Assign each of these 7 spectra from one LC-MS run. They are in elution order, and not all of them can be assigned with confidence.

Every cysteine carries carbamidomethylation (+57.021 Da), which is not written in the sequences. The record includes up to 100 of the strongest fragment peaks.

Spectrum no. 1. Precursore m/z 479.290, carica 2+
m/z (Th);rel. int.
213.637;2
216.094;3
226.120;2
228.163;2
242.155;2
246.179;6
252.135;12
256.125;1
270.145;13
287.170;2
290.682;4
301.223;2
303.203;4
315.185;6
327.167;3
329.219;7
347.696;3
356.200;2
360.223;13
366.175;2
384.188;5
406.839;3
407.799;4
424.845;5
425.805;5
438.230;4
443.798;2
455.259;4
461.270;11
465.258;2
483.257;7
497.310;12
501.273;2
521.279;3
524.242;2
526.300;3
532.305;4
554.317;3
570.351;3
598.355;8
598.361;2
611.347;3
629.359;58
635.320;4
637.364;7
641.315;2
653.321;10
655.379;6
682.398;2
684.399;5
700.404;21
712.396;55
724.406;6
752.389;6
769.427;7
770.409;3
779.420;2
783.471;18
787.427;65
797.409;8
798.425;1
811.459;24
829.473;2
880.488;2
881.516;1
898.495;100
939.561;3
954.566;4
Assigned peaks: nothing assigned
Proposed peptide: unassigned
Measured neutral mass: 956.565 Da

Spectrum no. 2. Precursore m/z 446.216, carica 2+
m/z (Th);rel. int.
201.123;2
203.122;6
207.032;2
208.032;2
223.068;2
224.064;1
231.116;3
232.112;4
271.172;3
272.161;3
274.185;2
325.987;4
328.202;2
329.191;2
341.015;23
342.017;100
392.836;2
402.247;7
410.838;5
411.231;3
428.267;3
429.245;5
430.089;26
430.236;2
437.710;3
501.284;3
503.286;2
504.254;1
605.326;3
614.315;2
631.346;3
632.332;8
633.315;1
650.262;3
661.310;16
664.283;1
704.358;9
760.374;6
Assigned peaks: 329.191 [y3+ +GPR], 430.236 [y4+ +T], 501.284 [y5+ +A], 661.310 [y6+ +C], 760.374 [y7+ +V], 231.116 [b2+ +MV], 203.122 [a2+]
Proposed peptide: MVCATGPR [85%]
Measured neutral mass: 890.417 Da

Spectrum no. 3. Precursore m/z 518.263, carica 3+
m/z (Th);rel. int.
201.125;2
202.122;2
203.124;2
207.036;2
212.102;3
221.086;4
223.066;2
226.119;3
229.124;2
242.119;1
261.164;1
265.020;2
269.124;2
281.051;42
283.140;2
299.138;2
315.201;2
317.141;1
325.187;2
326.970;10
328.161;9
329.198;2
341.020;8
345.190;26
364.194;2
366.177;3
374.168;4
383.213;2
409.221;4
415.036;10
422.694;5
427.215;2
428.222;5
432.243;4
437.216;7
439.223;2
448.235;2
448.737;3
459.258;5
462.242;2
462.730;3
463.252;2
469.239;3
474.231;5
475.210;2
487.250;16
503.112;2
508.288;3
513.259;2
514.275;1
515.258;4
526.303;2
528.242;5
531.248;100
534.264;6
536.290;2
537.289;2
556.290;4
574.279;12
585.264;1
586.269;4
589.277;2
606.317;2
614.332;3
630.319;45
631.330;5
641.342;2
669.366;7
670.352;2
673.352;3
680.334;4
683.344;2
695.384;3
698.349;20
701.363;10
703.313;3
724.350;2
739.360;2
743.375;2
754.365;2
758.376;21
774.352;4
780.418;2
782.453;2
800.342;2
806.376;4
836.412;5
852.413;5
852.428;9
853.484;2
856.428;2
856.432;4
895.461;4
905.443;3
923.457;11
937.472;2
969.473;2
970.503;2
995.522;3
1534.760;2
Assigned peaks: nothing assigned
Proposed peptide: no confident match
Measured neutral mass: 1551.767 Da

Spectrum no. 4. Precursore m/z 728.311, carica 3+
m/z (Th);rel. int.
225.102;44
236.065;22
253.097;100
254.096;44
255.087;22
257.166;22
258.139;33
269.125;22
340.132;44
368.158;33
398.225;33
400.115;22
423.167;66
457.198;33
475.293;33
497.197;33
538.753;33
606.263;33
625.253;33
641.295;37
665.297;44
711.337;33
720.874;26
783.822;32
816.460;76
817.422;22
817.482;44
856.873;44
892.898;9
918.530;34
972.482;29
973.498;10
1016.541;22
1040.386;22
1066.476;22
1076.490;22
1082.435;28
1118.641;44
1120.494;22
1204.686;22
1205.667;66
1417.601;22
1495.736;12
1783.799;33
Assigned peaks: nothing assigned
Proposed peptide: no confident match
Measured neutral mass: 2181.911 Da

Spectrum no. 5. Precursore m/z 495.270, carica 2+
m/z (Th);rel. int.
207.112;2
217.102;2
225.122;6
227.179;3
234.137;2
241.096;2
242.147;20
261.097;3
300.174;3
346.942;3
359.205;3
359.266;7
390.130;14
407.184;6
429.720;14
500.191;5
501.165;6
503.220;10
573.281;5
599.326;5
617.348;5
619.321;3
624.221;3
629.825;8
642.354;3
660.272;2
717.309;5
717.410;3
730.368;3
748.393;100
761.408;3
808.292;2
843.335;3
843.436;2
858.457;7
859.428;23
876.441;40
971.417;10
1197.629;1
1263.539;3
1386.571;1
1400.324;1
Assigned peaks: 359.266 [y3+ +LVK], 617.348 [y5+ +EE], 748.393 [y6+ +M], 876.441 [y7+ +Q], 242.147 [b2+ +IQ], 843.436 [b7+], 300.174 [y5-H2O++], 730.368 [y6-H2O+], 859.428 [y7-NH3+], 429.720 [y7-H2O++], 225.122 [b2-NH3+], 390.130 [int(MEE)]
Proposed peptide: IQMEELVK [85%]
Measured neutral mass: 988.525 Da

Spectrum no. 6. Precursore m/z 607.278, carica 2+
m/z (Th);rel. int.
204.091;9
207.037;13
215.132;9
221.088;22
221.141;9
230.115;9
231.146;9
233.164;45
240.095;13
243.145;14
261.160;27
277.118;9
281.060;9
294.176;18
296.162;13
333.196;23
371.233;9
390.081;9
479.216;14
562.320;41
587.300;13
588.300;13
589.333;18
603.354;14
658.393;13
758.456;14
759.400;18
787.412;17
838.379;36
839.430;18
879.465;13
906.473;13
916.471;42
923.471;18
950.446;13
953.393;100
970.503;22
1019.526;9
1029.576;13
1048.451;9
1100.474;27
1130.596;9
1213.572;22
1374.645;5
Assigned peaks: 1100.474 [y8+], 261.160 [b2+ +IF], 953.393 [b7+], 243.145 [b2-H2O+], 233.164 [a2+]
Proposed peptide: IFFPQCCNK [35%] or LFDGEGFDASR [20%]
Measured neutral mass: 1212.541 Da

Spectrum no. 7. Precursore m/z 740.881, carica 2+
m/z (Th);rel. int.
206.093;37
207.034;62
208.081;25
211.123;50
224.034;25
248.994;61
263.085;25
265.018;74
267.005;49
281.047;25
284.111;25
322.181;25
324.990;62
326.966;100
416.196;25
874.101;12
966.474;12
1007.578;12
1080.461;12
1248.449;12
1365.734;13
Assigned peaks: nothing assigned
Proposed peptide: unknown
Measured neutral mass: 1479.747 Da

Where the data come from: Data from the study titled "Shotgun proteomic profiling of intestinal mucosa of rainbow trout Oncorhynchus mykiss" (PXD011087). Sample organism: Oncorhynchus mykiss. Rainbow trout were bath-exposed to Yersinia ruckeri biotype 1 (CSF007-82) or biotype 2 (A7959-11), or mock-exposed to sterile broth, and the posterior intestinal mucosa was sampled to profile proteome changes. Pools of three fish form three biological replicates per group; these runs are the information-dependent acquisition runs at 3 days post exposure. Sample details: material: posterior intestinal mucosa; treatment: mock exposure (sterile tryptic soya broth); time: 3 days post exposure; extract: FASP tryptic digest. Digested with trypsin. Tandem mass spectra were obtained on TripleTOF 5600.